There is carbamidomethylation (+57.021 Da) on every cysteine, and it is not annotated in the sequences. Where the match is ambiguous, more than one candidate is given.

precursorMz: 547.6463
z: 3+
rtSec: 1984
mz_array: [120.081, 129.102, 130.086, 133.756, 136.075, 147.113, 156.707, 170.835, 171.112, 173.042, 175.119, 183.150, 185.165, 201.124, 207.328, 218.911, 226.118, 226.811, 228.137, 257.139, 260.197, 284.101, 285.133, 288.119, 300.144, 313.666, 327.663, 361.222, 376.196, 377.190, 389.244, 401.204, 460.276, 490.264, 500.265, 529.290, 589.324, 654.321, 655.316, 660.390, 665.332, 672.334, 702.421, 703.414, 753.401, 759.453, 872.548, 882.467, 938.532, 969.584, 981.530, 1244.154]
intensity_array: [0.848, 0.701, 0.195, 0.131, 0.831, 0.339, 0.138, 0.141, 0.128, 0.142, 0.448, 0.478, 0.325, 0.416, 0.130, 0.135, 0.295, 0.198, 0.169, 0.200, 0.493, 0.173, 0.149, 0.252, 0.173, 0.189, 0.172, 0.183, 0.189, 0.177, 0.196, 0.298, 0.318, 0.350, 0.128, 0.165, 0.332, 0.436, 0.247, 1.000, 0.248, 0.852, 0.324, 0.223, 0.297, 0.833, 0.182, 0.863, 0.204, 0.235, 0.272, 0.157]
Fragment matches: 147.113 y1 | 260.197 y2 | 389.244 y3 | 460.276 y4 | 660.390 y6 | 759.453 y7 | 872.548 y8 | 969.584 y9 | 672.334 b6 | 882.467 b8 | 981.530 b9 | 129.102 y1-H2O | 130.086 y1-NH3 | 529.290 y5-H2O | 654.321 b6-H2O | 655.316 b6-NH3 | 327.663 b6-H2O++ | 376.196 b7-H2O++ | 201.124 LS internal | 288.119 SAE internal | 401.204 LSAE internal
Proposed peptide: KANQETPLVLSAELK
Conf.: high
PTMs: none
Explained intensity: 52%
Cleavages seen: 8 of 14
From protein: Lactoylglutathione lyase glyoxalase I family (OLEA9_A080498, A0A8S0QBF4)
Protein positions: 57-71
Neutral mass: 1639.917 Da
Residues the ladder does not order: K1-T6, L10-S11

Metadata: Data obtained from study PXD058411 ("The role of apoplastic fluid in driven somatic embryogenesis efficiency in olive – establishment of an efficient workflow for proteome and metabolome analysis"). The material is from Olea europaea subsp. europaea. Sample details: strain: cultivar Galega vulgar, embryogenic line; material: conditioned culture medium (secretome). Digestion enzyme: trypsin. Data were collected on Orbitrap Exploris 240.